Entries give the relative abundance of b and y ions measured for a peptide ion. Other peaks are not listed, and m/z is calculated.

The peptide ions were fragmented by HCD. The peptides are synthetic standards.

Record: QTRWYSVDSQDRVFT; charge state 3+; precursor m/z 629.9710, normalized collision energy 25
120.066 47 y(1)
230.114 2 b(2)
267.134 35 y(2)
368.182 4 b(5)++
383.198 4 y(6)++
386.215 3 b(3)
411.698 20 b(6)++
426.714 5 y(7)++
461.233 8 b(7)++
484.228 3 y(8)++
518.746 25 b(8)++
522.303 9 y(4)
533.762 4 y(9)++
562.262 8 b(9)++
572.294 6 b(4)
637.330 41 y(5)
735.357 16 b(5)
761.855 37 b(12)++
765.389 25 y(6)
811.390 100 b(13)++
822.389 38 b(6)
829.900 5 y(13)++
852.421 46 y(7)
880.424 4 y(14)++
884.924 83 b(14)++
921.458 22 b(7)
967.448 74 y(8)
1036.485 16 b(8)
1066.516 8 y(9)
1123.517 3 b(9)
1153.548 6 y(10)

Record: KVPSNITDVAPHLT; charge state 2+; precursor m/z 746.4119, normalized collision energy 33
120.066 6 y(1)
228.171 28 b(2)
233.150 8 y(2)
325.223 1 b(3)
370.208 29 y(3)
428.232 3 b(8)++
467.261 100 y(4)
477.766 3 b(9)++
513.285 12 b(10)++
538.298 34 y(5)
561.811 3 b(11)++
630.341 41 b(12)++
632.830 63 y(12)++
637.367 17 y(6)
639.382 3 b(6)
682.364 9 y(13)++
686.883 8 b(13)++
752.394 14 y(7)
853.441 37 y(8)
855.457 11 b(8)
954.525 6 b(9)
966.525 8 y(9)
1025.563 27 b(10)
1080.568 9 y(10)
1122.615 3 b(11)
1167.600 12 y(11)
1259.674 2 b(12)
1264.653 33 y(12)
1363.722 2 y(13)

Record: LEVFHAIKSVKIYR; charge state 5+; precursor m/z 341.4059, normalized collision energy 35
175.119 50 y(1)
226.137 1 y(3)++
243.134 10 b(2)
290.184 14 y(4)++
313.668 2 b(5)++
338.182 95 y(2)
339.719 5 y(5)++
383.235 12 y(6)++
405.584 45 y(10)+++
447.282 19 y(7)++
451.266 100 y(3)
454.607 7 y(11)+++
503.824 6 y(8)++
539.343 18 y(9)++
579.361 67 y(4)
607.872 5 y(10)++
678.430 19 y(5)
697.367 1 b(6)
765.462 43 y(6)
893.557 15 y(7)
1006.641 4 y(8)
1077.678 3 y(9)

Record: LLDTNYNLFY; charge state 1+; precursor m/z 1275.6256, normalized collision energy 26
227.175 2 b(2)
329.150 4 y(2)
342.202 4 b(3)
442.234 2 y(3)
443.250 4 b(4)
556.277 2 y(4)
557.293 13 b(5)
719.340 7 y(5)
720.356 39 b(6)
833.383 2 y(6)
834.399 50 b(7)
934.430 2 y(7)
947.483 100 b(8)
1094.552 37 b(9)

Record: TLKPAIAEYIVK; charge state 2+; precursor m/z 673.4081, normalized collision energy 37
147.113 44 y(1)
215.139 23 b(2)
246.181 47 y(2)
343.234 4 b(3)
359.265 14 y(3)
412.747 2 b(8)++
418.250 1 y(7)++
440.287 5 b(4)
502.295 15 y(9)++
511.324 2 b(5)
522.329 43 y(4)
566.342 15 y(10)++
624.408 4 b(6)
651.371 17 y(5)
695.445 4 b(7)
722.408 26 y(6)
824.488 13 b(8)
835.492 17 y(7)
906.529 18 y(8)
987.551 6 b(9)
1003.582 100 y(9)
1100.635 2 b(10)
1131.677 8 y(10)

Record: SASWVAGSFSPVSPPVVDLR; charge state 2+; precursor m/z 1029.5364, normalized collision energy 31
159.076 4 b(2)
175.119 10 y(1)
246.108 4 b(3)
288.203 77 y(2)
403.230 12 y(3)
432.188 20 b(4)
502.298 11 y(4)
531.256 18 b(5)
539.816 2 y(10)++
601.367 3 y(5)
602.293 8 b(6)
659.315 5 b(7)
698.420 6 y(6)
746.347 5 b(8)
795.472 85 y(7)
882.504 31 y(8)
893.415 2 b(9)
980.447 5 b(10)
981.573 4 y(9)
1078.625 100 y(10)
1165.658 58 y(11)
1263.600 2 b(13)
1312.726 29 y(12)
1399.758 19 y(13)
1456.779 45 y(14)
1527.817 48 y(15)
1626.885 8 y(16)

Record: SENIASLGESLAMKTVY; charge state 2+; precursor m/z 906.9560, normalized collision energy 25
182.081 15 y(1)
217.082 23 b(2)
281.150 37 y(2)
331.125 89 b(3)
382.197 16 y(3)
444.209 73 b(4)
510.292 66 y(4)
515.246 63 b(5)
602.278 34 b(6)
641.333 41 y(5)
649.837 17 y(12)++
712.370 36 y(6)
715.362 37 b(7)
716.361 18 b(14)++
766.885 67 b(15)++
772.384 23 b(8)
798.919 38 y(15)++
816.419 36 b(16)++
825.454 14 y(7)
901.426 23 b(9)
912.486 34 y(8)
988.458 14 b(10)
1041.529 15 y(9)
1098.550 100 y(10)
1101.542 8 b(11)
1172.579 27 b(12)
1211.634 31 y(11)
1298.666 72 y(12)
1303.620 23 b(13)
1369.703 64 y(13)
1532.762 20 b(15)

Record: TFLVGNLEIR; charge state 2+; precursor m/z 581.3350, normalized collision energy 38
175.119 18 y(1)
249.123 100 b(2)
288.203 28 y(2)
362.207 17 b(3)
400.735 1 y(7)++
417.246 5 y(3)
461.276 1 b(4)
530.330 5 y(4)
644.373 7 y(5)
701.394 83 y(6)
800.462 66 y(7)
913.547 53 y(8)
1060.615 1 y(9)

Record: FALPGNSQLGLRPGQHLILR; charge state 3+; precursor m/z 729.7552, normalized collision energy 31
175.119 3 y(1)
219.113 36 b(2)
332.197 4 b(3)
467.285 1 y(8)++
486.271 1 b(5)
545.336 2 y(9)++
630.388 6 y(11)++
686.930 4 y(12)++
750.960 4 y(13)++
794.476 5 y(14)++
851.497 5 y(15)++
880.008 16 y(16)++
928.534 100 y(17)++
933.563 2 y(8)
985.076 6 y(18)++
1020.595 2 y(19)++

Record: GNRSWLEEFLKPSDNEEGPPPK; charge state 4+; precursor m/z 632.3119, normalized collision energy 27
147.113 24 y(1)
171.113 8 y(3)++
244.166 31 y(2)
341.218 45 y(3)
357.688 24 b(6)++
422.209 28 b(7)++
438.271 44 y(4)
486.730 27 b(8)++
495.293 100 y(5)
560.265 16 b(9)++
583.770 29 y(11)++
601.284 50 b(5)
616.807 9 b(10)++
624.335 75 y(6)
647.817 36 y(12)++
704.359 31 y(13)++
714.368 75 b(6)
753.378 22 y(7)
772.896 10 b(13)++
777.894 61 y(14)++
830.410 51 b(14)++
842.415 90 y(15)++
843.411 69 b(7)
887.431 66 b(15)++
906.936 77 y(16)++
951.953 50 b(16)++
963.478 10 y(17)++
972.453 30 b(8)
982.448 10 y(9)
1044.985 14 b(18)++
1119.522 12 b(9)
1166.532 76 y(11)
1232.606 22 b(10)
1294.627 8 y(12)
1360.701 11 b(11)